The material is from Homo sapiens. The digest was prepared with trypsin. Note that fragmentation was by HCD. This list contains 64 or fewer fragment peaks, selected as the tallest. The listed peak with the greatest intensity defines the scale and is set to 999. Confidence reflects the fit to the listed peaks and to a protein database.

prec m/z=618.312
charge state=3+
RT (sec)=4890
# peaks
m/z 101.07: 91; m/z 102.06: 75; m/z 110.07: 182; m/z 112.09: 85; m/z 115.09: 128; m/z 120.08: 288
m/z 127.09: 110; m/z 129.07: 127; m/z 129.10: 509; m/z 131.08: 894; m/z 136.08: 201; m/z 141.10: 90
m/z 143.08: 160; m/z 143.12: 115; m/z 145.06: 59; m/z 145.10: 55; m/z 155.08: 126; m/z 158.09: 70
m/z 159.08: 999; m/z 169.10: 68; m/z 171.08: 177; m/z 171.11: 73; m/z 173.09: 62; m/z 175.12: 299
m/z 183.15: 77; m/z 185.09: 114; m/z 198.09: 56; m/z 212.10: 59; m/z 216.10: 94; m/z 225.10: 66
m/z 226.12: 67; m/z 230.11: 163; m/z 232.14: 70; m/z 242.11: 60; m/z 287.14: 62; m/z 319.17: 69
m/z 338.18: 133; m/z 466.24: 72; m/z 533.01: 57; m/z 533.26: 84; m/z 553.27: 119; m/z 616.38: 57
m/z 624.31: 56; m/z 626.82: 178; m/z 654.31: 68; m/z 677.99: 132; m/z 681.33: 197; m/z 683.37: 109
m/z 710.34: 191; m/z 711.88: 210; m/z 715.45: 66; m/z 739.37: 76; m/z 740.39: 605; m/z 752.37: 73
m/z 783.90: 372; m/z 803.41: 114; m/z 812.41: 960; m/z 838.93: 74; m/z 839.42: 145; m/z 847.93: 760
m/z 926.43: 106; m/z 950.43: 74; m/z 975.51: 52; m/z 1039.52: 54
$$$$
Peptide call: SAAGSGGLGRISSAGASFGSR
P(correct): 0.99
Elemental formula: C75H125N27O28; Monoisotopic mass: 1851.9187 Da; Matched intensity: 72%; Residues whose order the peaks leave open: S1-A2, G9-R10, G19-S20
Ion assignments: 101.07 -> int. AG-CO, 112.09 -> immonium R-NH3, 115.09 -> int. AA-CO, 120.08 -> immonium F, 129.07 -> int. AG, 131.08 -> a2, 143.08 -> int. AA, 143.12 -> int. GL-CO, 145.06 -> int. GS, 158.09 -> y1-NH3, 159.08 -> b2, 171.11 -> int. GL, 175.12 -> y1, 198.09 -> int. AGS-H2O, 212.10 -> b3-H2O, 216.10 -> int. AGS, 230.11 -> b3, 287.14 -> b4, 319.17 -> y3, 466.24 -> y4, 553.27 -> y5, 624.31 -> y6, 626.82 -> y13^2+, 681.33 -> y7, 683.37 -> y14^2+, 711.88 -> y15^2+, 740.39 -> y16^2+, 752.37 -> y8, 783.90 -> y17^2+, 803.41 -> y18-H2O^2+, 812.41 -> y18^2+, 838.93 -> y19-H2O^2+, 839.42 -> y19-NH3^2+, 847.93 -> y19^2+, 926.43 -> y10, 1039.52 -> y11